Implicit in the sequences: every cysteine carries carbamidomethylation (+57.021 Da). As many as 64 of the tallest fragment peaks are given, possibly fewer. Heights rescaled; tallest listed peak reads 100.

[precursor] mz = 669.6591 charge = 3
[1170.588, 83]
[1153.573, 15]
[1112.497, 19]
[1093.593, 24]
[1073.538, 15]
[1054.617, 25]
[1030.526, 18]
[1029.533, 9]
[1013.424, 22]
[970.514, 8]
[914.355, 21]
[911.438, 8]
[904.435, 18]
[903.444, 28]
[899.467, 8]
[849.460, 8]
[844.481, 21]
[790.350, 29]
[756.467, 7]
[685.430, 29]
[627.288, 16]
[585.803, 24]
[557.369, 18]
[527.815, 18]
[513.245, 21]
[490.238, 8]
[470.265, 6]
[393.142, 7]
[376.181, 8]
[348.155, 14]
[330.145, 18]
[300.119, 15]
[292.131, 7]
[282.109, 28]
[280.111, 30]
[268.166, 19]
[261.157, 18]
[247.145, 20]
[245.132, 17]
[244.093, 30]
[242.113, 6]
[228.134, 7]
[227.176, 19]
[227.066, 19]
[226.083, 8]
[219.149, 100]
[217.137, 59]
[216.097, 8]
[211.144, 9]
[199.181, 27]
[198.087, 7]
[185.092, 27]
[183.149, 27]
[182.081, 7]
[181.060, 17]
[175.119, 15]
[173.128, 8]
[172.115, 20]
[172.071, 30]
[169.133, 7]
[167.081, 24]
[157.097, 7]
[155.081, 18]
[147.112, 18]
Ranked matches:
#1 FVQDPSYPGILYNHDNK (99%)
Mods: none
Chemical formula: C92H131N23O28
Theoretical neutral mass: 2005.9534 Da
Error: +1.0 ppm
Share of listed intensity explained: 40%
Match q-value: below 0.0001
Precursor neutral mass: 2005.955 Da
Order taken from the database: F1-V2, Q3-D4, P5-Y7, G9-I10
Peaks accounted for: y1 +K = 147.112; y2 +N = 261.157; y3 +D = 376.181; y4 +H = 513.245; y5 +N = 627.288; y6 +Y = 790.350; y7 +L = 903.444; y9 +GI = 1073.538; y10 +P = 1170.588; y10^2+ = 585.803; b2 +FV = 247.145; b4 +QD = 490.238; y10-NH3 = 1153.573; a2 = 219.149; int(PGI) = 268.166; int(DPS-H2O) = 282.109; int(DPS) = 300.119; int(PSY-H2O) = 330.145; int(PSY) = 348.155

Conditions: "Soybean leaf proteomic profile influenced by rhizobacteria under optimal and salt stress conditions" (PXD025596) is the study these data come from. The sample derives from Glycine max. Conditions of this sample: material: leaf; setting: growth chamber, vermiculite; time: 28 days after planting. Proteins were digested with trypsin. The mass spectrometer was Q Exactive HF.